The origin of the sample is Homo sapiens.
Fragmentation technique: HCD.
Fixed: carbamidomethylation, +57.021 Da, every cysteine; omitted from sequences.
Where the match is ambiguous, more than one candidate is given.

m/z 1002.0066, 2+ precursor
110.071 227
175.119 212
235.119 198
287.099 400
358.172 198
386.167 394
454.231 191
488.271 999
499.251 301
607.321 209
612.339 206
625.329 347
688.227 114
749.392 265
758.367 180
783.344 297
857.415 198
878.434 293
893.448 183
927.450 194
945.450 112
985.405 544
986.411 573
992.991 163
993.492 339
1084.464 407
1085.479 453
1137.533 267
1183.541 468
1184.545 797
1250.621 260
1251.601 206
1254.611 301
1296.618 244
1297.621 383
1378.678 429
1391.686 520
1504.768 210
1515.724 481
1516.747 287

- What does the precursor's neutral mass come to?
  Neutral mass: 2001.999 Da; formula: (m/z − 1.00728) × 2.

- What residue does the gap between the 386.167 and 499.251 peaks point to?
  For a gap of 113.084, the match is leucine or isoleucine (L/I), with residue mass 113.084.

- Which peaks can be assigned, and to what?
  110.071 immonium H, 235.119 internal HP, 287.099 b3, 358.172 a4, 386.167 b4, 488.271 y5, 499.251 b5, 607.321 y6-H2O, 612.339 b6, 625.329 y6, 749.392 b7, 758.367 b13++, 857.415 b15++, 878.434 b8, 927.450 b17-H2O++, 992.991 precursor-H2O++, 993.492 precursor-NH3++, 1137.533 b10, 1250.621 b11, 1254.611 y11, 1378.678 b12, 1391.686 y12, 1504.768 y13, 1515.724 b13

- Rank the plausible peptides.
  DGNVLLHEMQIQHPTASL - 99%

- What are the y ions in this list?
  y5, y6, y11, y12 and y13.

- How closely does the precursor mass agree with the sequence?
  theoretical_mz=1002.0044; error=+2.2 ppm.

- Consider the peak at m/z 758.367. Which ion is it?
  The signal at m/z 758.367 corresponds to b13++, namely the first 13 residues (DGNVLLHEMQIQH), charge 2+.

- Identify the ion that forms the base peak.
  m/z 488.271 is due to y5, that is, the last 5 residues (PTASL), charge 1+.